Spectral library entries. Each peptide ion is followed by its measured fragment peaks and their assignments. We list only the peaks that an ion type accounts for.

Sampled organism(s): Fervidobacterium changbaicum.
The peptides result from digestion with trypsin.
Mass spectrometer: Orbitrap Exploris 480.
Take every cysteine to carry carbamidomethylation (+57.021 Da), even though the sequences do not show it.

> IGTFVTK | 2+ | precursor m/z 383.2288
120.0806	0.32 imm. F
129.1021	1.00 y1-H2O
130.0862	0.20 y1-NH3
143.1180	0.08 a2
147.1124	0.35 y1
171.1130	0.10 b2
230.1504	0.05 y2-H2O
248.1605	0.20 y2
288.1333	0.14 GTF-H2O internal
306.1447	0.06 GTF internal
347.2263	0.06 y3
494.2972	0.05 y4
595.3463	0.06 y5
634.3522	0.11 y6-H2O
652.3654	0.33 y6
ID confidence: high